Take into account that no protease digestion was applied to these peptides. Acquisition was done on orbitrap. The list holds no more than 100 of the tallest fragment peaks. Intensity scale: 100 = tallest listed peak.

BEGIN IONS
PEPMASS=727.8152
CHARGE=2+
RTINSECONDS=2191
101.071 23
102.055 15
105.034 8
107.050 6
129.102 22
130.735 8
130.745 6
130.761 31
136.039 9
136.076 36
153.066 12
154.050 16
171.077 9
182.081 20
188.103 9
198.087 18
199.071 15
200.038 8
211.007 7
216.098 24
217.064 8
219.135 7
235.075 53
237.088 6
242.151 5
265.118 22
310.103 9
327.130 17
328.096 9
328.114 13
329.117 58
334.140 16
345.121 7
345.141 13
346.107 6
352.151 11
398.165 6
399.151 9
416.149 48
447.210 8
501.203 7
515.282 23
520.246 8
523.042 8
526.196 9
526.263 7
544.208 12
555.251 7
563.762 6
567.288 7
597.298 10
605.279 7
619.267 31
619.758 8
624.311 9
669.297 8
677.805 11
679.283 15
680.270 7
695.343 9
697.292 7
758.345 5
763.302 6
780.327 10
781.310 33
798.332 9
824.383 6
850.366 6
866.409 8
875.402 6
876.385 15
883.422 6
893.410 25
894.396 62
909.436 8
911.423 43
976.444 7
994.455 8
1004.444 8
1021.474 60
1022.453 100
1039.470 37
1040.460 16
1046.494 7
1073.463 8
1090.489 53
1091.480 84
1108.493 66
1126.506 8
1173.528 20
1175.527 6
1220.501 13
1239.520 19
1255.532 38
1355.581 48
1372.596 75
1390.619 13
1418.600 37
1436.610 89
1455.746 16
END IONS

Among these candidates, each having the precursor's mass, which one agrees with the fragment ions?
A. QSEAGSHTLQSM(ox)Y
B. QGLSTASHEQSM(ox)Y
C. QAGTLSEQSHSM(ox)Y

Option A: QSEAGSHTLQSM(ox)Y. The matched b and y ions number 15 for A, 9 for B and 8 for C.

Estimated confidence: firm
Interpreted peaks:
y1	182.08
y2	329.12
y3	416.15
y4	544.21
y6	758.35
y11	1239.52
b2	216.10
b3	345.14
b7	697.29
b8	798.33
b9	911.42
b10	1039.47
b10^2+	520.25
b11	1126.51
b11^2+	563.76
y2-CH4SO	265.12
y3-CH4SO	352.15
y4-H2O	526.20
y10-CH4SO	1046.49
y11-CH4SO	1175.53
b2-H2O	198.09
b2-NH3	199.07
b3-H2O	327.13
b3-NH3	328.11
b4-H2O	398.17
b4-NH3	399.15
b7-H2O	679.28
b7-NH3	680.27
b8-H2O	780.33
b8-NH3	781.31
b9-H2O	893.41
b9-NH3	894.40
b9-H2O^2+	447.21
b10-H2O	1021.47
b10-NH3	1022.45
b11-H2O	1108.49
b11-NH3^2+	555.25
b12-H2O	1255.53
a1	101.07
a2	188.10
a7	669.30
a9	883.42
int(SM(ox)-H2O)	217.06
int(SM(ox))	235.08
int(LQ)	242.15
immonium E	102.06
immonium Y	136.08